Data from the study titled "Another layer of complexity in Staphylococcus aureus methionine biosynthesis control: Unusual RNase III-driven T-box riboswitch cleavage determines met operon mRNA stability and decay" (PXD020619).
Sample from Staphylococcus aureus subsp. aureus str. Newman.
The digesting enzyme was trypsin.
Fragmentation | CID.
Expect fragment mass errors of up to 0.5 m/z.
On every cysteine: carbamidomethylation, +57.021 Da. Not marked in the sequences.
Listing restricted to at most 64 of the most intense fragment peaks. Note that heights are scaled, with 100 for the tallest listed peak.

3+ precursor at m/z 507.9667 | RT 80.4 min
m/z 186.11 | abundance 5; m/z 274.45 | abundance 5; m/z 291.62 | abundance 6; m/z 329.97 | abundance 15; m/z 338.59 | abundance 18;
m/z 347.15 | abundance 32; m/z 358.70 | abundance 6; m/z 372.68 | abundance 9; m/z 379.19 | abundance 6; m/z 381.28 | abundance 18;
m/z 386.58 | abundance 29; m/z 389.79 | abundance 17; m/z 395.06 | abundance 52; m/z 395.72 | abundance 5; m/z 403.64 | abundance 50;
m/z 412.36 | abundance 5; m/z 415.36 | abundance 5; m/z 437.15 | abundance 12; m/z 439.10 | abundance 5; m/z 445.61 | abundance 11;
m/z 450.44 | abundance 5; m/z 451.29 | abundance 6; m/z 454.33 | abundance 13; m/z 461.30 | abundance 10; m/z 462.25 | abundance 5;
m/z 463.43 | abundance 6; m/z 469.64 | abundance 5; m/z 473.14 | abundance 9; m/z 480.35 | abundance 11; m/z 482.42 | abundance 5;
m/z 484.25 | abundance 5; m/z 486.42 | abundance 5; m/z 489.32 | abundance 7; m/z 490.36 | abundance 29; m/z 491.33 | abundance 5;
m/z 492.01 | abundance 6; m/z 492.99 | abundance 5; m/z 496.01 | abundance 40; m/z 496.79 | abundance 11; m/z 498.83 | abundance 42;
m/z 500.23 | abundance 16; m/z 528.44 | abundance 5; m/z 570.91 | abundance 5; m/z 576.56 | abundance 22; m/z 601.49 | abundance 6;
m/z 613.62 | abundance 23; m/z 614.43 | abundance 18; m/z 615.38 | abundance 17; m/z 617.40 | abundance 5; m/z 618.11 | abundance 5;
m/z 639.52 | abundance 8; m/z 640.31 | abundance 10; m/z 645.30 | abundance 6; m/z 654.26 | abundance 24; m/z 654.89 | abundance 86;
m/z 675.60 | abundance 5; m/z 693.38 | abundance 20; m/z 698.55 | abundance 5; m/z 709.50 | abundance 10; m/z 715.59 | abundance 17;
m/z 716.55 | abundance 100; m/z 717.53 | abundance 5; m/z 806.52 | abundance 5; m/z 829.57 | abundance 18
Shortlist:
- GR(+10)LNNQITSIIFK(+8) (0.99)
Elemental formula: C55[13C]12H114N14[15N]6O19 | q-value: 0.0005 | Residues whose order the peaks leave open: G1-N4, N5-Q6, I10-K13
Fragment matches: 347.15: b6++; 358.70: y6++; 403.64: b7++; 451.29: b4; 454.33: b8++; 528.44: y4; 693.38: b6; 716.55: y6; 717.53: y6 M+1; 806.52: b7; 829.57: y7